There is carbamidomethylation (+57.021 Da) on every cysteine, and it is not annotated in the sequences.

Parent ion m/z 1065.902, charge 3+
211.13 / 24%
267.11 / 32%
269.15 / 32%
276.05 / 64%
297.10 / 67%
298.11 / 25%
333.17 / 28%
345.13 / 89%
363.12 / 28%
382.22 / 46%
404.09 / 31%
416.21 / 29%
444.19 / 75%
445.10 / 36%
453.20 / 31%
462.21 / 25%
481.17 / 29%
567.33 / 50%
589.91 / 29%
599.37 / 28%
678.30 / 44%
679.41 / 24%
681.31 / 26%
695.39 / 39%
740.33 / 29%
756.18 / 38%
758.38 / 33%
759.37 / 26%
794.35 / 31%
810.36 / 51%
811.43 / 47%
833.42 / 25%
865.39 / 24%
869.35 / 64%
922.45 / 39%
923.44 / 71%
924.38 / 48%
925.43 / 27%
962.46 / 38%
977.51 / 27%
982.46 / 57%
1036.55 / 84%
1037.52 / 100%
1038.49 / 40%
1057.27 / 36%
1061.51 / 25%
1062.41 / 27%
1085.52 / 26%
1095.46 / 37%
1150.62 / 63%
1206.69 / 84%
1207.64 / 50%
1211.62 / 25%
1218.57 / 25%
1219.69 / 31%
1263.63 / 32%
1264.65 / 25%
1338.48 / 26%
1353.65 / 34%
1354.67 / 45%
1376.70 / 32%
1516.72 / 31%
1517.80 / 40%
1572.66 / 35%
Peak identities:
- 269.15: y2+
- 276.05: b2+
- 345.13: b3-H2O+
- 363.12: b3+
- 382.22: y3+
- 444.19: b4-H2O+
- 462.21: b4+
- 567.33: y5+
- 695.39: y6+
- 740.33: b7-H2O+
- 758.38: b7+
- 810.36: y7+
- 922.45: b17++
- 923.44: y8+
- 924.38: y8+ M+1
- 1036.55: y9+
- 1206.69: y11+
- 1207.64: y11+ M+1
- 1211.62: b12-NH3+ or y22-NH3++
- 1219.69: y22++
- 1353.65: y12+
- 1516.72: y13+
Best candidate: FQSVPAQPGQTSPLLQYFGILLDQGQLNK(+8.01) [99%]
Intensity explained: 41%
Bond coverage: 14 of 28
Organism: Homo sapiens
Observed mass: 3194.684 Da
Residues whose order the peaks leave open: F1-Q2, P5-Q7, P8-Q16, G19-I20, G25-Q26, N28-K29

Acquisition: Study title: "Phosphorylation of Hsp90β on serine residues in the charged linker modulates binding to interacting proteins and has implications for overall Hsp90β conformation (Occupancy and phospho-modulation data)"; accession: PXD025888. Sample origin: Homo sapiens. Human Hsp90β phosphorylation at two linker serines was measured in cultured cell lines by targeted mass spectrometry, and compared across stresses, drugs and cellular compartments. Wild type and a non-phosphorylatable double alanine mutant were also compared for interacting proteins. These spectra were measured on Orbitrap Fusion. MS2 resolution: low (0.5 m/z tolerance).